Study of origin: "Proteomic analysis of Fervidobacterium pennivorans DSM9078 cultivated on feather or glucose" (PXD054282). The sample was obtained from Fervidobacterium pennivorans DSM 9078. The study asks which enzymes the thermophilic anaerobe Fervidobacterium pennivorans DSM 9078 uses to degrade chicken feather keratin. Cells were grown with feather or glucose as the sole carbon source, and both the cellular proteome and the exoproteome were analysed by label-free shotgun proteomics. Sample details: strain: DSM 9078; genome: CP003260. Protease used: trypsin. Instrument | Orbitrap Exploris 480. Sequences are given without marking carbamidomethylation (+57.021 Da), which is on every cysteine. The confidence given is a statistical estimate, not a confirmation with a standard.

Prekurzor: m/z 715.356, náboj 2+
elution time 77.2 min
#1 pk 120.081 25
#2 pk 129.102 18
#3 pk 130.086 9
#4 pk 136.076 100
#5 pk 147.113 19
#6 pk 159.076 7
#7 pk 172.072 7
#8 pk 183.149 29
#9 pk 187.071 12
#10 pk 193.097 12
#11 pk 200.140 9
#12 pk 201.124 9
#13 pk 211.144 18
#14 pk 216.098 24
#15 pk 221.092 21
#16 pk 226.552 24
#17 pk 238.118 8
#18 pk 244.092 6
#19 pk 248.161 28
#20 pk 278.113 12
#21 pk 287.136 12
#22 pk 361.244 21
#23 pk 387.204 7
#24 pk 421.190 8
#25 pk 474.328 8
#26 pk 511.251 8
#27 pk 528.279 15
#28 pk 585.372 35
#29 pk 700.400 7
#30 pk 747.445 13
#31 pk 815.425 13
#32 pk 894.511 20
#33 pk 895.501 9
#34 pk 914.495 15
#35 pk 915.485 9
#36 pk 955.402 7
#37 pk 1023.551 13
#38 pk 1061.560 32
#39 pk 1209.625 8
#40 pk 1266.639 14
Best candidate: YGGEEFCLIITK (99%)
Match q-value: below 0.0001 | Source protein: Diguanylate cyclase (GGDEF) domain-containing protein (Ferpe_0872, H9UBU3) | Position in protein: 374-385 | Taxon: Fervidobacterium pennivorans | Observed mass: 1428.697 Da
Fragment assignments: {"147.113": "y1", "248.161": "y2", "361.244": "y3", "474.328": "y4", "747.445": "y6", "894.511": "y7", "1023.551": "y8", "1209.625": "y10", "1266.639": "y11", "221.092": "b2", "278.113": "b3", "129.102": "y1-H2O", "130.086": "y1-NH3", "193.097": "a2", "159.076": "GE-CO internal", "187.071": "GE internal", "244.092": "GGE internal", "387.204": "CLI internal", "421.190": "FCL internal", "120.081": "immonium F", "136.076": "immonium Y"}